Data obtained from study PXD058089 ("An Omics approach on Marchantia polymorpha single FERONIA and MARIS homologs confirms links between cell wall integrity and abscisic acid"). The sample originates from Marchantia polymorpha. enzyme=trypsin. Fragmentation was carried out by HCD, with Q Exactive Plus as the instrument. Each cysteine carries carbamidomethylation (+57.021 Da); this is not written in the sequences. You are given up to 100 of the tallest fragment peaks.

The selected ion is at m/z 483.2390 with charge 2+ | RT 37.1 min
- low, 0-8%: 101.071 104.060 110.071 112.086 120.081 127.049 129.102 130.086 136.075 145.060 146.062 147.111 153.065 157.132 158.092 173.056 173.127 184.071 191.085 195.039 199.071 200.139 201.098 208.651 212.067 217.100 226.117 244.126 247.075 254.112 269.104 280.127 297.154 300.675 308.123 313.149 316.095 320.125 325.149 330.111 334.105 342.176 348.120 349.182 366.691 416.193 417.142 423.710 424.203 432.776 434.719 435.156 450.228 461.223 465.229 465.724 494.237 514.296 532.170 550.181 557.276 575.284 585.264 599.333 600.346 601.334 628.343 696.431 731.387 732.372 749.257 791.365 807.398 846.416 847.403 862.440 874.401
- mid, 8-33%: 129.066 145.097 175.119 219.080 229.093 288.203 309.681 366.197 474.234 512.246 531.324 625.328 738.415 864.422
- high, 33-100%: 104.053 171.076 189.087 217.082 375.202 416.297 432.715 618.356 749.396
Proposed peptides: {"TDMSDKLR": "near certain"}
Modified residues: none | Monoisotopic mass: 964.4648 Da | Precursor mass error: -1.4 ppm | Share of listed intensity explained: 74% | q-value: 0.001 | Protein match: Uncharacterized protein (MARPO_0112s0050, A0A2R6WC40) | Observed mass: 964.463 Da | Residues whose order the peaks leave open: none
Ion assignments:
104.053	immonium M
112.086	immonium R-NH3
158.092	y1-NH3+
175.119	y1+
189.087	a2+
191.085	int MS-CO
199.071	b2-H2O+
217.082	b2+
219.080	int MS
244.126	int DK
247.075	int DM
288.203	y2+
300.675	y5-H2O++
309.681	y5++
316.095	int DMS-H2O
320.125	a3+
330.111	b3-H2O+
334.105	int DMS
348.120	b3+
366.197	y6-H2O++
366.691	y6-NH3++
375.202	y6++
416.297	y3+
417.142	b4-H2O+
423.710	y7-H2O++
424.203	y7-NH3++
432.715	y7++
435.156	b4+
474.234	precursor-H2O++
514.296	y4-NH3+
531.324	y4+
532.170	b5-H2O+
550.181	b5+
600.346	y5-H2O+
601.334	y5-NH3+
618.356	y5+
731.387	y6-H2O+
732.372	y6-NH3+
749.396	y6+
791.365	b7+
846.416	y7-H2O+
847.403	y7-NH3+
864.422	y7+